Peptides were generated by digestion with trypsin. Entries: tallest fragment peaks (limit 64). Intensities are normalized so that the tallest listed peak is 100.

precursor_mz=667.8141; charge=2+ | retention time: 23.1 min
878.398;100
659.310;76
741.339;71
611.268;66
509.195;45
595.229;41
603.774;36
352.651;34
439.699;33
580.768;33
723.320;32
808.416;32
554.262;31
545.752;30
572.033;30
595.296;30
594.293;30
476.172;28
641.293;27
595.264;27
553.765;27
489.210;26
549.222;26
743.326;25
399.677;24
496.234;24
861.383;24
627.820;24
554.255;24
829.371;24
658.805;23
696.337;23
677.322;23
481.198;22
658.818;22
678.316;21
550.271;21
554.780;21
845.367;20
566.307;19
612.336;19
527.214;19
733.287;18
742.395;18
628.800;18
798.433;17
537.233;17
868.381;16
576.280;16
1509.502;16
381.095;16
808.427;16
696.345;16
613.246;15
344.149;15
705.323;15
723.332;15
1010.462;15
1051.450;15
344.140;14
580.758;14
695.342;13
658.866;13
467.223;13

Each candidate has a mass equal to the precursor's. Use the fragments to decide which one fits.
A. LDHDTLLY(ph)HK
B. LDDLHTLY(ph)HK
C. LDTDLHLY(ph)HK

B, that is, LDDLHTLY(ph)HK. A count of matched b and y ions gives 6 for A, 11 for B and 5 for C.

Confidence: 0.99
Annotation: 344.149 b3; 439.699 y6++; 496.234 y7++; 509.195 y3-H2O; 527.214 y3; 553.765 y8++; 554.262 y8++ 13C; 576.280 b5-H2O; 594.293 b5; 595.229 int. HTLY(ph); 611.268 y9++; 658.805 prec-H2O++; 659.310 prec-NH3++; 677.322 b6-H2O; 695.342 b6; 723.320 y5-H2O; 741.339 y5; 808.416 b7; 861.383 y6-NH3; 878.398 y6; 1051.450 b8